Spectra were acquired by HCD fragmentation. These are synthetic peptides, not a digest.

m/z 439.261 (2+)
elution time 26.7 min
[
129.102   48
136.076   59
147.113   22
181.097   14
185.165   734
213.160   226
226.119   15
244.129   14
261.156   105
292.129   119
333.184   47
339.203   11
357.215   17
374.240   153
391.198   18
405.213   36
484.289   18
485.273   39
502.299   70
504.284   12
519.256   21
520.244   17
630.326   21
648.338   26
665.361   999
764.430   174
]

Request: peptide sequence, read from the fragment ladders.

Precursor: m/z 439.261; charge: 2+; neutral mass: 876.507 Da.

y ions, from the C-terminus, starting at water plus a proton (19.018):
y1 147.113: +128.095 = K
y2 261.156: +114.043 = N
y3 374.240: +113.084 = L/I
y4 502.299: +128.059 = Q
y5 665.361: +163.062 = Y
y6 764.430: +99.069 = V
From the final y ion to the full peptide (MH+): 113.08 = L/I

b series read N-terminus first; origin at a proton (1.007):
b2 213.160: +212.153 = perhaps L/I + V (order unknown)
b4 504.284: +291.124 = perhaps Q + Y (order unknown)
Taking water and the last b ion from MH+ leaves 355.22 = residues left unassigned

Peptide matched to the spectrum: LVYQLNK, computed mass 876.507 Da. The ladders do not distinguish L from I.

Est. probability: 0.99
Fragment ions:
y_1: 147.113
y_2: 261.156
y_3: 374.240
y_4: 502.299
y_5: 665.361
y_5++: 333.184
y_6: 764.430
b_2: 213.160
b_4: 504.284
y_1-H2O: 129.102
y_2-NH3: 244.129
y_3-NH3: 357.215
y_4-H2O: 484.289
y_4-NH3: 485.273
y_5-NH3: 648.338
a_2: 185.165
internal-YQ: 292.129
internal-VYQ: 391.198
internal-YQL: 405.213
internal-YQLN: 519.256
imm. Y: 136.076